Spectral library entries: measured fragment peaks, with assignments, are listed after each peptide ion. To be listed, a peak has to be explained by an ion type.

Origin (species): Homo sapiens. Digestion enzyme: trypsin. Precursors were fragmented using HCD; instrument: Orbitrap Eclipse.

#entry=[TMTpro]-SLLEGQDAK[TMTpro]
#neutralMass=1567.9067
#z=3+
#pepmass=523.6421
# M/Z	intensity	assignment
186.0864	19.5	int(GQ)
243.1330	5.5	int(LE)
244.0918	5.6	int(QD)
261.6810	5.2	y2^2+
301.1130	9.6	int(GQD)
305.2132	17.6	tag ion
374.2178	9.5	y4-H2O^2+
392.2448	31.1	b1
451.3183	97.6	y1
477.3338	8.5	a2
487.3183	10.6	b2-H2O
505.3287	100.0	b2
590.4178	13.3	a3
618.4122	90.2	b3
619.3716	4.2	y3-H2O
637.3817	55.7	y3
719.4601	6.6	a4
747.4544	50.7	b4
804.4756	15.2	b5
805.4330	4.0	y5-NH3
822.4596	5.5	y5
Probability correct: 99%

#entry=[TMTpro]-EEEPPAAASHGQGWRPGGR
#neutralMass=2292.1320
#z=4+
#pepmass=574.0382
# M/Z	intensity	assignment
110.0708	6.2	imm(H)
141.1018	2.9	int(PA-CO)
169.0966	3.5	int(PA)
175.1183	3.8	y1
240.1335	4.0	int(PAA)
266.1488	4.4	int(PPA)
305.2132	7.1	tag ion
369.8555	6.4	y10^3+
386.2131	15.9	y4
422.5443	2.7	y12^3+
434.2555	14.3	b1
446.2243	5.5	y13^3+
469.9026	2.9	y14^3+
485.7504	10.4	y9^2+
502.2537	16.6	y15^3+
534.6049	23.2	y16^3+
535.3037	5.0	a2
545.7675	4.3	y10-NH3^2+
554.2792	12.8	y10^2+
563.2977	30.5	b2
597.7954	21.2	y11^2+
624.3070	2.6	y12-H2O^2+
624.8016	4.4	y12-NH3^2+
633.3140	25.0	y12^2+
660.3231	2.7	y13-NH3^2+
664.3447	13.9	a3
668.8326	30.5	y13^2+
674.3303	9.3	b3-H2O
692.3397	100.0	b3
695.8376	4.5	y14-NH3^2+
704.3504	49.2	y14^2+
743.8711	5.1	y15-H2O^2+
744.3641	5.7	y15-NH3^2+
752.8770	91.3	y15^2+
768.3871	3.9	y7-NH3
801.4038	13.6	y16^2+
953.4665	8.0	y9-NH3
970.4894	4.2	y9
Probability correct: 99%

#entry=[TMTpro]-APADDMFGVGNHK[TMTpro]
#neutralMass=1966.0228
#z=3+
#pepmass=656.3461
# M/Z	intensity	assignment
110.0709	15.4	imm(H)
120.0804	33.1	imm(F)
284.1230	10.8	int(PAD)
294.6919	34.6	y2^2+
305.2132	28.2	tag ion
309.1291	4.8	int(GNH)
343.2002	4.3	y3-NH3^2+
348.2554	17.2	a1
351.7130	10.5	y3^2+
371.7105	14.1	y4-NH3^2+
376.2500	82.4	b1
380.2237	22.8	y4^2+
399.1494	20.6	int(PADD)
421.2442	4.7	y5-NH3^2+
429.7573	9.1	y5^2+
449.7549	6.1	y6-NH3^2+
451.3181	89.5	y1
458.2684	11.2	y6^2+
530.1890	4.4	int(PADDM)
531.8024	9.0	y7^2+
544.3388	10.6	b3
588.3763	33.2	y2
597.3212	4.8	y8^2+
650.6711	7.0	prec-NH3^3+
659.3648	24.1	b4
702.4170	7.6	y3
742.4142	8.1	y4-NH3
758.8584	4.6	b12^2+
759.4393	35.0	y4
774.3910	100.0	b5
796.3926	24.5	y12^2+
858.5062	5.6	y5
877.4352	5.5	a6
898.5034	4.6	y6-NH3
905.4319	48.0	b6
915.5267	21.3	y6
1024.5016	5.2	a7
1052.4965	11.6	b7
1062.5942	8.4	y7
1109.5173	30.1	b8
1208.5858	6.7	b9
1379.6443	6.6	b11
Probability correct: 99%

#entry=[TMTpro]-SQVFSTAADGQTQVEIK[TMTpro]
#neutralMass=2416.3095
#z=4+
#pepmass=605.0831
# M/Z	intensity	assignment
120.0804	45.7	imm(F)
186.0866	3.7	int(GQ)
201.1227	2.7	int(VE-CO)
212.1022	4.2	int(QT-H2O)
229.1176	4.4	int(VE)
230.1128	8.8	int(QT)
301.1134	4.2	int(DGQ)
305.2135	5.1	tag ion
329.1810	2.8	int(TQV)
372.1503	3.0	int(ADGQ)
392.2453	7.0	b1
451.3186	77.8	y1
492.3089	4.2	a2
502.2933	5.2	b2-H2O
520.3035	64.0	b2
564.4022	47.3	y2
591.3769	10.5	a3
619.3714	100.0	b3
675.4340	9.3	y3-H2O
693.4443	49.1	y3
738.4451	3.4	a4
766.4392	31.6	b4
792.5125	25.0	y4
835.4606	8.6	b5-H2O
853.4711	6.7	b5
903.5450	3.2	y5-NH3
920.5702	5.1	y5
936.5079	5.1	b6-H2O
954.5180	3.1	b6
1021.6169	6.5	y6
1025.5548	4.0	b7
1096.5912	3.3	b8
1211.6166	2.9	b9
Probability correct: 99%

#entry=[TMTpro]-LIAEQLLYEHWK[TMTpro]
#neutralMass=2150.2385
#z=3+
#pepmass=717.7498
# M/Z	intensity	assignment
110.0708	39.2	imm(H)
136.0751	30.6	imm(Y)
159.0910	70.4	imm(W)
305.2133	23.6	tag ion
324.1443	10.0	int(HW)
387.7313	35.7	y3^2+
390.3023	11.4	a1
418.2971	40.4	b1
451.3185	96.1	y1
531.3810	52.6	b2
602.4180	46.9	b3
637.3970	100.0	y2
731.4603	32.1	b4
774.4553	39.2	y3
859.5178	80.0	b5
903.4982	17.7	y4
972.6014	54.5	b6
1066.5612	27.3	y5
1085.6859	31.5	b7
1377.7928	13.5	b9
Probability correct: 99%